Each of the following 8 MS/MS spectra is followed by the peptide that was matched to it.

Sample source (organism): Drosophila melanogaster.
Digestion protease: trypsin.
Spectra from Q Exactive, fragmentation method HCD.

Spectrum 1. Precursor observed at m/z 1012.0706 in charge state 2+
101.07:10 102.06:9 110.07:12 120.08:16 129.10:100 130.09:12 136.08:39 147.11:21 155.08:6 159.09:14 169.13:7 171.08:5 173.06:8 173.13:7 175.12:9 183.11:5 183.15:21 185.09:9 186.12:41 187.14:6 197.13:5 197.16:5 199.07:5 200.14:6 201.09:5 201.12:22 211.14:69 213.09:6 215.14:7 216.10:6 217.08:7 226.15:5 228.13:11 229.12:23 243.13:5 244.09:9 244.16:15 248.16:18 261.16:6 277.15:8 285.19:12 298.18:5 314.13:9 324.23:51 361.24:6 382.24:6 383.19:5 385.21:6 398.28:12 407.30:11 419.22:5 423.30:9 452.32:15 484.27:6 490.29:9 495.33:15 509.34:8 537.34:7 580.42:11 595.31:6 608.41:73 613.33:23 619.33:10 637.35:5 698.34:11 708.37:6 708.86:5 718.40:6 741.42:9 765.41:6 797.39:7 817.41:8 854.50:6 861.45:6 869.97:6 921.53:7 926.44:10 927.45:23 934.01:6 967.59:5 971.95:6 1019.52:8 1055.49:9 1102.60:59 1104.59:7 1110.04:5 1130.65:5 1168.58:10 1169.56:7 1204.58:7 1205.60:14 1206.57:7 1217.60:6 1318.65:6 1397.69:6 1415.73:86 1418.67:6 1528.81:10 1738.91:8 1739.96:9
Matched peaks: E immonium 102.06, a2+ 129.10, y1-NH3+ 130.09, y1+ 147.11, y2+ 248.16, b3+ 285.19, internal PTD 314.13, internal PLL 324.23, y3+ 361.24, b4+ 382.24, internal PSSL 385.21, internal KPLL 452.32, internal PSSLV 484.27, y4+ 490.29, b5+ 495.33, a6+ 580.42, b6+ 608.41, y5+ 619.33, internal PLLPTD 637.35, y13++ 708.37, y6+ 718.40, y16-NH3++ 861.45, y16++ 869.97, b9+ 921.53, y17++ 934.01, y10+ 1102.60, y11+ 1217.60, y12+ 1318.65, y13-H2O+ 1397.69, y13+ 1415.73, y14+ 1528.81
Putative IDs:
1. VGKPLLPTDPSSLVEEITK, probability 99%
Mods: none; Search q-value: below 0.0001; Order not shown by the fragments: V1-G2, P10-L13

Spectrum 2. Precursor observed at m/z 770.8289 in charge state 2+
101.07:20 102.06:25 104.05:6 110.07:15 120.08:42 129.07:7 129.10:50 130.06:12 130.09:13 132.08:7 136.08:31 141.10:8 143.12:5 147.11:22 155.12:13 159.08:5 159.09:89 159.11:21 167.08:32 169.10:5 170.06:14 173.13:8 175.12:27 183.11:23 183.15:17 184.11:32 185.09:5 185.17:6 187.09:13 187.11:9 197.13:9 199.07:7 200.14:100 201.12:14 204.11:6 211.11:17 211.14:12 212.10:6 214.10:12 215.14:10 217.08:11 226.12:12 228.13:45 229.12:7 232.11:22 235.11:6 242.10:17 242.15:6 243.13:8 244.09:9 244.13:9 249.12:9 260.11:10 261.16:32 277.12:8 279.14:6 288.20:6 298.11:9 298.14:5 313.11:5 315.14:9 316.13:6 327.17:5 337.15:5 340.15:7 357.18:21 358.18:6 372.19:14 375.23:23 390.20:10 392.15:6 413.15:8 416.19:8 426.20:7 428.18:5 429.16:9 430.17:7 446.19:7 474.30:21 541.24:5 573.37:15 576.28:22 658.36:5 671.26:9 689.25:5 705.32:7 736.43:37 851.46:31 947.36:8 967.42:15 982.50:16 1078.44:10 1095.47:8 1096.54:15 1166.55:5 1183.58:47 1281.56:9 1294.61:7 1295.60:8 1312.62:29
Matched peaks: a1+ 101.07, E immonium 102.06, M immonium 104.05, F immonium 120.08, y1-H2O+ 129.10, y1-NH3+ 130.09, y1+ 147.11, W immonium 159.09, a2+ 232.11, b2-H2O+ 242.10, y2-NH3+ 244.13, b2+ 260.11, y2+ 261.16, y3-H2O+ 372.19, y3+ 390.20, internal DFE 392.15, b3-H2O+ 428.18, b3-NH3+ 429.16, internal WQD 430.17, b3+ 446.19, y4+ 576.28, b5-H2O+ 671.26, y5+ 705.32, y7+ 967.42, y8-NH3+ 1078.44, y8+ 1095.47, y9+ 1281.56
Putative IDs:
1. QMWQDFEWENK, probability 99%
Mods: none; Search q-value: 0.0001; Order not shown by the fragments: Q1-M2, D5-F6

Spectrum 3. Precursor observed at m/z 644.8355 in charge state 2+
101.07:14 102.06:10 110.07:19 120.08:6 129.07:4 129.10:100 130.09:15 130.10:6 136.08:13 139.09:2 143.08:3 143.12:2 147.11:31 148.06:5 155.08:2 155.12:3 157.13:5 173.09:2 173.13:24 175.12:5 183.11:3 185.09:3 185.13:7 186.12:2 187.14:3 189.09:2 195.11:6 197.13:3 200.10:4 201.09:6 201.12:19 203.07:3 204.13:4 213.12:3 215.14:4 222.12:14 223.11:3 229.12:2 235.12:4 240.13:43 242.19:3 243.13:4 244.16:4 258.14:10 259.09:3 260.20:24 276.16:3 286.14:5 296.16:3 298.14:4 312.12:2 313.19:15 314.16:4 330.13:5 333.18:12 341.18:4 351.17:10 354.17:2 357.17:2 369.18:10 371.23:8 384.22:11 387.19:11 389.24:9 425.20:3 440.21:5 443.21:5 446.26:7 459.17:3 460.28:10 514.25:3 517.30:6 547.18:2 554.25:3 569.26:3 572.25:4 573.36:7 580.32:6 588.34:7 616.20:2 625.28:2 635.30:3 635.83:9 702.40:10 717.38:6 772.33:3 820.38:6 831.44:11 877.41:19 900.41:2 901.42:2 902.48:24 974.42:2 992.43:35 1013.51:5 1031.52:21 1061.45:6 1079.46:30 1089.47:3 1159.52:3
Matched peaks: a1+ 102.06, y1-H2O+ 129.10, y1-NH3+ 130.09, y1+ 147.11, b2-H2O+ 240.13, y2-H2O+ 242.19, b2+ 258.14, y2+ 260.20, internal EAE-H2O 312.12, internal EAE 330.13, b3-H2O+ 369.18, y3-H2O+ 371.23, b3+ 387.19, y3+ 389.24, b4-H2O+ 440.21, internal AEEL 443.21, internal EAEE 459.17, y4+ 460.28, b5-H2O+ 569.26, y5+ 573.36, y10++ 580.32, precursor-H2O++ 635.83, y6+ 702.40, y7+ 831.44, y8+ 902.48, y9-H2O+ 1013.51, y9+ 1031.52
Putative IDs:
1. EKEAEELAELK, probability 99%
Mods: none; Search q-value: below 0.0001; Order not shown by the fragments: none

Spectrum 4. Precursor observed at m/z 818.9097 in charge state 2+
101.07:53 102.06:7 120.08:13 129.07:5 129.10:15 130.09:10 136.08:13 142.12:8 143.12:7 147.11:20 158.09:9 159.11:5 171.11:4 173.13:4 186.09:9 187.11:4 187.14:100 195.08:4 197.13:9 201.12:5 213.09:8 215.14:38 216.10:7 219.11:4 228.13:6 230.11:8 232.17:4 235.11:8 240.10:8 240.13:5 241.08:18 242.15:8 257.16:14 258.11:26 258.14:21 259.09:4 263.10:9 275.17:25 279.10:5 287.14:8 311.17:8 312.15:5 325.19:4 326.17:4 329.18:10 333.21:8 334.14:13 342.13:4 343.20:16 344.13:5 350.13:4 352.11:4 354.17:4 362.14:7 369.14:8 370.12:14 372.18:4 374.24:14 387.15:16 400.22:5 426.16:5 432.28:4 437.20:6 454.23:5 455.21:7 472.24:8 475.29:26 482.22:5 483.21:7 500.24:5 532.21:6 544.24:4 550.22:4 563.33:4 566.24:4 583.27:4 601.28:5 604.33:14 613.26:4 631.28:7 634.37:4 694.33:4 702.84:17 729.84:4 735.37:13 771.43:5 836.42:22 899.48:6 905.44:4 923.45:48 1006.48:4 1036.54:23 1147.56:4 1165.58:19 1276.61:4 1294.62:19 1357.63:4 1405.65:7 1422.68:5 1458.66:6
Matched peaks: Q immonium 101.07, E immonium 102.06, y1-H2O+ 129.10, y1-NH3+ 130.09, y1+ 147.11, internal LS-CO 173.13, a2+ 187.14, b2-H2O+ 197.13, internal LS 201.12, b2+ 215.14, internal VQ 228.13, internal QE-CO 230.11, internal QE-H2O 240.10, internal EE-H2O 241.08, internal LQ 242.15, y2-H2O+ 257.16, internal QE 258.11, y2-NH3+ 258.14, internal EE 259.09, y2+ 275.17, internal TVQ-H2O 311.17, b3-H2O+ 325.19, b3-NH3+ 326.17, internal TVQ 329.18, b3+ 343.20, internal TME-H2O 344.13, internal EEL-H2O 354.17, internal TME 362.14, internal QEE-H2O 369.14, internal EEL 372.18, y3+ 374.24, internal QEE 387.15, b4-H2O+ 454.23, b4-NH3+ 455.21, b4+ 472.24, y4+ 475.29, internal LQEE 500.24, b5-H2O+ 583.27, b5+ 601.28, y5+ 604.33, y12-H2O++ 702.84, y6+ 735.37, y7+ 836.42, y8-H2O+ 905.44, y8+ 923.45, y9+ 1036.54, y10-H2O+ 1147.56, y10+ 1165.58, y11-H2O+ 1276.61, y11+ 1294.62, y12-NH3+ 1405.65, y12+ 1422.68
Putative IDs:
1. TLQEELSTMETVQK, probability 99%
Mods: none; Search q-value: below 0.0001; Order not shown by the fragments: T1-L2

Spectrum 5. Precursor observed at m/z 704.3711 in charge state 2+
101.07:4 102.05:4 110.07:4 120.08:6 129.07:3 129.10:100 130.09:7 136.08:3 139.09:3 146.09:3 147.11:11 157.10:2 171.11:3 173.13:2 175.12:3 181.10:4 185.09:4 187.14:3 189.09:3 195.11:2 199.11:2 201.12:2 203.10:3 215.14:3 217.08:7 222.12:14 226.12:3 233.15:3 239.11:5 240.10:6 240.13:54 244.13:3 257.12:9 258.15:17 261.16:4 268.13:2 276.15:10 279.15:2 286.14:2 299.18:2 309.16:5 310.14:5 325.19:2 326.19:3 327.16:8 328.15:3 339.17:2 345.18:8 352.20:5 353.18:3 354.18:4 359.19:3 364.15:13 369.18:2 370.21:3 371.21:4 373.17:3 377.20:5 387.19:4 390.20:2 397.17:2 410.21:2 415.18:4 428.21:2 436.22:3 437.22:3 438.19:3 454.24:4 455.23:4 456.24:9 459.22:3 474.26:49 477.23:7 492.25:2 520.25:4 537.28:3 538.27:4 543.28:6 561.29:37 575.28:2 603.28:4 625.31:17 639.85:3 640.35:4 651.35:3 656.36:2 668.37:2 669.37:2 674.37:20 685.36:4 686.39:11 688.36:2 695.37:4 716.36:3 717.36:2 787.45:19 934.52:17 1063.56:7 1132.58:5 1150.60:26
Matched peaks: a1+ 102.05, F immonium 120.08, y1-H2O+ 129.10, y1-NH3+ 130.09, y1+ 147.11, internal SP-CO 157.10, internal PT-CO 171.11, internal LS-CO 173.13, internal PT-H2O 181.10, internal SP 185.09, internal SE-CO 189.09, internal PT 199.11, internal LS 201.12, internal SE 217.08, b2-H2O+ 240.13, b2+ 258.15, internal FL 261.16, internal SPT-H2O 268.13, y2+ 276.15, internal SPT 286.14, b3-H2O+ 327.16, b3-NH3+ 328.15, b3+ 345.18, y3-H2O+ 359.19, internal SEF 364.15, y3+ 377.20, internal EFL 390.20, internal SPTE 415.18, y4-H2O+ 456.24, y4+ 474.26, internal SEFL 477.23, internal KSEF 492.25, y5-H2O+ 543.28, y5+ 561.29, b5-H2O+ 603.28, y11++ 639.85, y11++ isotope 640.35, y6-H2O+ 656.36, y6+ 674.37, precursor-H2O++ 695.37, b6-H2O+ 716.36, y7+ 787.45, y8+ 934.52, y9+ 1063.56, b10+ 1132.58, y10+ 1150.60
Putative IDs:
1. EKSEFLLSPTEK, probability 99%
Mods: none; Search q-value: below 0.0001; Order not shown by the fragments: none

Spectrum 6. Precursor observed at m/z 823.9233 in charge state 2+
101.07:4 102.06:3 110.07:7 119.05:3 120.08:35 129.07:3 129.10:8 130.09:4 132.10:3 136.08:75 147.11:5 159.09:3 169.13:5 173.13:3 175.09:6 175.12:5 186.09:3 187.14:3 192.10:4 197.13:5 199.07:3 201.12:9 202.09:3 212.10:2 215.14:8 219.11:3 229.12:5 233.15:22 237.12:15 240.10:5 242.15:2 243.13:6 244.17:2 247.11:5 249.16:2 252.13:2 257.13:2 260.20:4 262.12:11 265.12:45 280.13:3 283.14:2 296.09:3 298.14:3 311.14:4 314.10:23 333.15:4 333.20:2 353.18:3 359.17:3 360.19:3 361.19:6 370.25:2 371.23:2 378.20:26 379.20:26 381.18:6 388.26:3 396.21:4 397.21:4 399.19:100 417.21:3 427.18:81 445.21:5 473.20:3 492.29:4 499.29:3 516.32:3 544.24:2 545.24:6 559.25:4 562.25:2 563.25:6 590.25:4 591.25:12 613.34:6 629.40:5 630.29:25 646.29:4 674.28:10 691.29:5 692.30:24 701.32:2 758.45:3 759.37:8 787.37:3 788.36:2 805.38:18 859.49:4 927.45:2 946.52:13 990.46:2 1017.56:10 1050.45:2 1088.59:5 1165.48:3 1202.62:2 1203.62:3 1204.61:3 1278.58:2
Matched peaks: Q immonium 101.07, E immonium 102.06, F immonium 120.08, y1-H2O+ 129.10, y1-NH3+ 130.09, y1+ 147.11, b2+ 199.07, y2+ 260.20, b3-H2O+ 280.13, b3+ 298.14, y3-H2O+ 370.25, y3-NH3+ 371.23, y3+ 388.26, a4+ 417.21, b4+ 445.21, y4-NH3+ 499.29, y4+ 516.32, b5+ 559.25, y5+ 629.40, b6+ 630.29, b7+ 701.32, b8+ 788.36, y7+ 859.49, y8+ 946.52, y9+ 1017.56, y10+ 1088.59
Putative IDs:
1. (pyro)-QSVFNAASTELQQLK, probability 99%
Mods: cyclisation to pyroglutamate on the N-terminus; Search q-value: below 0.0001; Order not shown by the fragments: Q1-S2, T9-E10

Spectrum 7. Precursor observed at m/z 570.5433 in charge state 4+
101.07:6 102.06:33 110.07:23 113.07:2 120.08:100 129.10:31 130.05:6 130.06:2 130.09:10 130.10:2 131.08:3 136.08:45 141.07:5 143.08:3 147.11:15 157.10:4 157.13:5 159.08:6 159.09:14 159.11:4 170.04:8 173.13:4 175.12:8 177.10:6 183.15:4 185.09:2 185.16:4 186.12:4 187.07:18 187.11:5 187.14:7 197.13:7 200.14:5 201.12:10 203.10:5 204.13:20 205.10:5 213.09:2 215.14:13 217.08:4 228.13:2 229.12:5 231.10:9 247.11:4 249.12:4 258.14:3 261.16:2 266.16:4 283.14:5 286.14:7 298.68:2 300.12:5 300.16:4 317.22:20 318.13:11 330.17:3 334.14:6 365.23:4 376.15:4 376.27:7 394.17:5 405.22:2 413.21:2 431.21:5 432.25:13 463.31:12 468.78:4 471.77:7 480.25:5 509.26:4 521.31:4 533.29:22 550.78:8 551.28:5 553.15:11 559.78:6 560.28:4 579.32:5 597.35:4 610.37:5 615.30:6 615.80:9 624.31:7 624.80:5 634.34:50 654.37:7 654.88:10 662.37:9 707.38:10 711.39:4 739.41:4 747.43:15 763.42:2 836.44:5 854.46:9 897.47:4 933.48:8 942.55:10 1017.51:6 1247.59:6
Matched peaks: Q immonium 101.07, E immonium 102.06, H immonium 110.07, F immonium 120.08, y1-H2O+ 129.10, y1-NH3+ 130.09, Y immonium 136.08, y1+ 147.11, internal VG 157.10, internal GE-CO 159.08, y3++ 159.11, internal TT-H2O 185.09, y2-H2O+ 186.12, internal GE 187.07, y2-NH3+ 187.11, internal IT-CO 187.14, internal IT-H2O 197.13, internal VQ-CO 200.14, internal EV-CO 201.12, internal TT 203.10, y2+ 204.13, internal TE-H2O 213.09, internal IT 215.14, internal TD 217.08, internal VQ 228.13, internal EV 229.12, internal TE 231.10, y5-H2O++ 258.14, b2+ 266.16, internal EVG 286.14, internal TTD-H2O 300.12, internal GEI 300.16, y3+ 317.22, internal TTD 318.13, internal TEV 330.17, b3+ 365.23, internal ITTD 431.21, y4+ 432.25, b4+ 480.25, b8++ 509.26, y5+ 533.29, b9-H2O++ 550.78, b9-NH3++ 551.28, b9++ 559.78, b5+ 579.32, b10-H2O++ 615.30, b10-NH3++ 615.80, b10++ 624.31, y6+ 634.34, b6+ 707.38, y7+ 747.43, b7-H2O+ 836.44, b7+ 854.46, y9+ 933.48, b8+ 1017.51, b10+ 1247.59
Putative IDs:
1. KHVDVQFYTEVGEITTDLGK, probability 99%
Mods: none; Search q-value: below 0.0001; Order not shown by the fragments: K1-H2, G12-E13

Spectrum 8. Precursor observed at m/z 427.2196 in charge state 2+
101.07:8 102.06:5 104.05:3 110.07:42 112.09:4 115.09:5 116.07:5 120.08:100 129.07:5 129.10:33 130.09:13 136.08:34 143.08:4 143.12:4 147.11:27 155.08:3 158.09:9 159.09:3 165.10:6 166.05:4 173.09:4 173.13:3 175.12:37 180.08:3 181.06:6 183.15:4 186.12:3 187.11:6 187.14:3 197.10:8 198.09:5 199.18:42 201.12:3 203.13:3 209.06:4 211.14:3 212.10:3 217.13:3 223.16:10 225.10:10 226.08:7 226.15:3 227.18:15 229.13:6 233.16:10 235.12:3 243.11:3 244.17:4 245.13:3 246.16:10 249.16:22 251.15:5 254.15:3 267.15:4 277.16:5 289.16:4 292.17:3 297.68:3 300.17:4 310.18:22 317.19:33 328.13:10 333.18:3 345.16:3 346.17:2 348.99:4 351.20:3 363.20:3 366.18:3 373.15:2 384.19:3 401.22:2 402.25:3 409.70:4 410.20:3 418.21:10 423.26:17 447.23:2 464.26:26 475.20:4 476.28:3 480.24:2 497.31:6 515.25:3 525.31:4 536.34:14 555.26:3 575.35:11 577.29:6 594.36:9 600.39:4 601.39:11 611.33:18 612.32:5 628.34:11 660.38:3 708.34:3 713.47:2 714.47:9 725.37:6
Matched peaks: a1+ 101.07, R-NH3 immonium 112.09, F immonium 120.08, y1-NH3+ 158.09, y1+ 175.12, b2-H2O+ 225.10, b2-NH3+ 226.08, y2-NH3+ 229.13, b2+ 243.11, y2+ 246.16, y3-NH3+ 300.17, y3+ 317.19, internal FFA 366.18, b3-NH3+ 373.15, precursor-H2O++ 418.21, y4-NH3+ 447.23, y4+ 464.26, y5+ 611.33, y6-NH3+ 708.34, y6+ 725.37
Putative IDs:
1. QNFFAAR, probability 99%
Mods: none; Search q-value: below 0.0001; Order not shown by the fragments: none